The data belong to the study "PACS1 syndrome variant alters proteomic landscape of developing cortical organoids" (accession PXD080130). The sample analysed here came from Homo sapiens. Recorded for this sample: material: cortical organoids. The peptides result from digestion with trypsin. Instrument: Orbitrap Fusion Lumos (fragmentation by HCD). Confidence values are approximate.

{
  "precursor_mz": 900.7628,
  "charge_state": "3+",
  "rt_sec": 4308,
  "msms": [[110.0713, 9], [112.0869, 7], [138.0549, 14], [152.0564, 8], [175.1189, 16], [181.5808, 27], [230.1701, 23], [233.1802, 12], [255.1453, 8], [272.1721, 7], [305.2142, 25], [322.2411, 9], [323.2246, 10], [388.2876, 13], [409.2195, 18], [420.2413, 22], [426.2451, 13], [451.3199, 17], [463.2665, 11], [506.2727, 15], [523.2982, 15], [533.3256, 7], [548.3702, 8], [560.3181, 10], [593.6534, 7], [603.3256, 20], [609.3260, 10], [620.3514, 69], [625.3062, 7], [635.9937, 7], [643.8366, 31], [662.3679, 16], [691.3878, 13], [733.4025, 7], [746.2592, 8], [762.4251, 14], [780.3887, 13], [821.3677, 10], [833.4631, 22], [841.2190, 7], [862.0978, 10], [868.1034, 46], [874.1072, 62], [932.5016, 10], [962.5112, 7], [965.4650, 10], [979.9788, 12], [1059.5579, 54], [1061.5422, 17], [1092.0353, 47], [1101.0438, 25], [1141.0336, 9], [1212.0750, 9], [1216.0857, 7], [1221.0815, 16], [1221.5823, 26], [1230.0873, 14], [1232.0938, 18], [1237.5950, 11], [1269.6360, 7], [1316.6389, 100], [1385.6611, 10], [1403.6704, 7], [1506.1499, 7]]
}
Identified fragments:
175.1189	y_1
272.1721	y_2
426.2451	y_4
523.2982	y_5
620.3514	y_6
691.3878	y_7
762.4251	y_8
833.4631	y_9
962.5112	y_10
1059.5579	y_11
1316.6389	y_13
1141.0336	y_22++
420.2413	b_1
533.3256	b_2
662.3679	b_3
733.4025	b_4
932.5016	b_7
1061.5422	b_8
609.3260	b_9++
821.3677	b_12++
255.1453	y_2-NH3
409.2195	y_4-NH3
506.2727	y_5-NH3
603.3256	y_6-NH3
1385.6611	y_14-H3PO4
1092.0353	y_22-H3PO4++
643.8366	b_10-H3PO4++
868.1034	p-H3PO4+++
112.0869	immonium R-NH3
305.2142	intact tag
Candidate peptides:
1) (tmtpro)-DLEAAGAERS(ph)PC(cam)PEAAAPPPGPR [99%]
Intensity explained: 59%
Residues whose order the peaks leave open: A5-A7, P11-C12, P20-G21